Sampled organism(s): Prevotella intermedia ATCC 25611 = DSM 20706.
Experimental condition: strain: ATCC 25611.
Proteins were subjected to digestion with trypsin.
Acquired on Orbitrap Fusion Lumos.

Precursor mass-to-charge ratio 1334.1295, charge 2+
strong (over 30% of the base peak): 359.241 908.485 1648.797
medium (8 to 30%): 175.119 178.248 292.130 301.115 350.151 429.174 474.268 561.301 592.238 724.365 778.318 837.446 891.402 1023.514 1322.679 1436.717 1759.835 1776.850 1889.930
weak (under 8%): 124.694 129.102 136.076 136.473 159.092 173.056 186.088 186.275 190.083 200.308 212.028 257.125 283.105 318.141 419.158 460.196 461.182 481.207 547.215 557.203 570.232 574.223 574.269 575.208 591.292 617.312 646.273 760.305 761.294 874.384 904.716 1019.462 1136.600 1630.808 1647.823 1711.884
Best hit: DGQQYWLQPDNWLDAIYSN[+0.9840]ALR [weak]; DGQQYWLQPDNWIDAIYSN[+0.9840]ALR [weak]
Measured neutral mass: 2666.244 Da
Fragment matches under the best match: y14 at 1648.797 | y3 at 359.241 | y8 at 908.485 | y6 at 724.365 | y9 at 1023.514 | b4 at 429.174 | b5 at 592.238 | y4 at 474.268 | y12 at 1436.717 | y15-NH3 at 1759.835 | y16 at 1889.930 | y5 at 561.301 | b6 at 778.318 | b7 at 891.402 | b3 at 301.115 | y11 at 1322.679 | YW internal at 350.151 | y1 at 175.119 | y7 at 837.446 | QY internal at 292.130 | y15 at 1776.850 | y10 at 1136.600 | b5-NH3 at 575.208 | b8 at 1019.462 | b6-NH3 at 761.294 | QQ internal at 257.125 | imm W at 159.092 | b3-H2O at 283.105 | b6-H2O at 760.305 | b5-H2O at 574.223 | b2 at 173.056 | GQ internal at 186.088 | QYWL internal at 591.292 | imm Y at 136.076